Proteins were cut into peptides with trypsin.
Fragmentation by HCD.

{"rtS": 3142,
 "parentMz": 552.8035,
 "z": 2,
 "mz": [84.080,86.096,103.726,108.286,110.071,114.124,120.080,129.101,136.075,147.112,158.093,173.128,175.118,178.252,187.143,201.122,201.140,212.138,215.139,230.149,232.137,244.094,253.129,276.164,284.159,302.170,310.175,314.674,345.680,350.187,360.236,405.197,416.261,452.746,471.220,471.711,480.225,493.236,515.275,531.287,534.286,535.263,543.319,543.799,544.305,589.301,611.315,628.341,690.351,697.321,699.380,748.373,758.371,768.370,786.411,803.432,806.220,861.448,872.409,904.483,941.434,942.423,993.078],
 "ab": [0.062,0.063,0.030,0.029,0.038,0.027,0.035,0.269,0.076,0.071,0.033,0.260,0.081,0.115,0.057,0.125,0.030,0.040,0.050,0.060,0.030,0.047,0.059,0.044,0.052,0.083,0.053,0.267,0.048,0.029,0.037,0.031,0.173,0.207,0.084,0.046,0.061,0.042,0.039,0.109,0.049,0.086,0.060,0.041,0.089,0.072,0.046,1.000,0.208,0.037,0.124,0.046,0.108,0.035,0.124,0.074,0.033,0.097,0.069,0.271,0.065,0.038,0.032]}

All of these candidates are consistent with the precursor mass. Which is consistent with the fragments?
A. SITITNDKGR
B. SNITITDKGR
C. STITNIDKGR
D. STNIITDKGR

A (SITITNDKGR). Ion matches (b and y): 11 for A, 3 for B, 5 for C and 3 for D.

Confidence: very strong
Identified fragments: 84.080 (immonium K-NH3), 86.096 (immonium L/I), 158.093 (y1-NH3), 173.128 (a2), 175.118 (y1), 201.122 (b2), 232.137 (y2), 284.159 (b3-H2O), 302.170 (b3), 345.680 (y6²⁺), 360.236 (y3), 452.746 (y8²⁺), 543.799 (precursor-H2O²⁺), 589.301 (y5), 690.351 (y6), 786.411 (y7-NH3), 803.432 (y7), 904.483 (y8)